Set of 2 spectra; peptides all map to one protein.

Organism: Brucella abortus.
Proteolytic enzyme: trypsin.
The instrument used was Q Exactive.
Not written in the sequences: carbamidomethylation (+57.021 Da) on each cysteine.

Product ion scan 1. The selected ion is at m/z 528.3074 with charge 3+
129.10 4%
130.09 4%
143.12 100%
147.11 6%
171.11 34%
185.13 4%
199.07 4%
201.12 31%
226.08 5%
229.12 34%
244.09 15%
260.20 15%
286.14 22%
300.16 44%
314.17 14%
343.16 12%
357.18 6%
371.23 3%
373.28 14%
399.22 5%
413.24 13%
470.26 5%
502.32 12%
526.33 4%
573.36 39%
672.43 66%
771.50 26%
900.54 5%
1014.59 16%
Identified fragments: 147.11 y1, 260.20 y2, 373.28 y3, 502.32 y4, 573.36 y5, 672.43 y6, 771.50 y7, 900.54 y8, 1014.59 y9, 171.11 b2, 286.14 b3, 399.22 b4, 470.26 b5, 129.10 y1-18, 130.09 y1-17, 143.12 a2, 371.23 a4, 185.13 internal LA, 201.12 internal ID-28, 226.08 internal NE-18, 229.12 internal ID, 244.09 internal NE, 300.16 internal DLA, 314.17 internal AEL, 343.16 internal VNE, 413.24 internal IDLA
Best candidate: GIDLAVNEVVAELLK (very strong)

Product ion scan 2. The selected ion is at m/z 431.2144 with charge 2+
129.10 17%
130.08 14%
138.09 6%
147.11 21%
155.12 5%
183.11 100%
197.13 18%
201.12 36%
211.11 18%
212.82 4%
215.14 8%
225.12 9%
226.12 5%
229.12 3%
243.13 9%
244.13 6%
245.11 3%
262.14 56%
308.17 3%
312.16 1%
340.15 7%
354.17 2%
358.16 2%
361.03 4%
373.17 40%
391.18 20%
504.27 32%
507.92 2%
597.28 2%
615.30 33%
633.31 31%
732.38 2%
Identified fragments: 147.11 y1, 262.14 y2, 391.18 y3, 504.27 y4, 633.31 y5, 732.38 y6, 229.12 b2, 358.16 b3, 129.10 y1-18, 244.13 y2-18, 245.11 y2-17, 373.17 y3-18, 615.30 y5-18, 211.11 b2-18, 340.15 b3-18, 201.12 a2, 215.14 internal EL-28, 225.12 internal EL-18, 243.13 internal EL
Best candidate: EVELEDK (very strong)

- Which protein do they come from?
  Chaperonin GroEL (groEL, P0CB35).

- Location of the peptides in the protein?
  EVELEDK (59-65), GIDLAVNEVVAELLK (119-133).

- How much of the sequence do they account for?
  Of 546 residues, they cover 22 (4%).